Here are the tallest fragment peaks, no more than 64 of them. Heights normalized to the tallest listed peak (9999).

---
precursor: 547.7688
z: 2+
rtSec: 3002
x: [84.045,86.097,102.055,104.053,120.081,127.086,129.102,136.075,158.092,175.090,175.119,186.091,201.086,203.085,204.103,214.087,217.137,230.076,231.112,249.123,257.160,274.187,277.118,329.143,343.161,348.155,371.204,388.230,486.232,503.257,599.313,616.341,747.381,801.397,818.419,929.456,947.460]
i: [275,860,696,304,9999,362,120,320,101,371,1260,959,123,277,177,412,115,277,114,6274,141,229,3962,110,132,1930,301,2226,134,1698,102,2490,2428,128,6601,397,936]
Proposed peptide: FEAMIDNVR
P(correct): 0.99
Alternative assignments: -
PTMs: none
Calculated mass: 1093.5226 Da
Intensity explained: 95%
Bond coverage: 8 of 8
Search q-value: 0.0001
Observed mass: 1093.523 Da
Residues whose order the peaks leave open: none
Explained peaks:
120.081 → Imm-F
818.419 → y7
249.123 → a2
277.118 → b2
616.341 → y5
747.381 → y6
388.230 → y3
348.155 → b3
503.257 → y4
175.119 → y1
947.460 → y8
86.097 → Imm-L/I
102.055 → Imm-E
929.456 → y8-H2O
175.090 → internal AM-CO
104.053 → Imm-M
371.204 → y3-NH3
203.085 → internal AM
230.076 → internal DN
84.045 → Imm-E-H2O
274.187 → y2
257.160 → y2-NH3
486.232 → y4-NH3
343.161 → internal IDN
801.397 → y7-NH3
201.086 → internal EA
329.143 → internal DNV
599.313 → y5-NH3
158.092 → y1-NH3

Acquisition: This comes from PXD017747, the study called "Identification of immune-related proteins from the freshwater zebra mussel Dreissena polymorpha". Source organism: Dreissena polymorpha. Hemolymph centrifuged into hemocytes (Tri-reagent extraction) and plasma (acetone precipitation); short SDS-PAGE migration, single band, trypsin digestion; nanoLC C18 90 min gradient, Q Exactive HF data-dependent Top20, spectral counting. Proteins were subjected to digestion with trypsin. The experiment used Q Exactive HF as its mass spectrometer.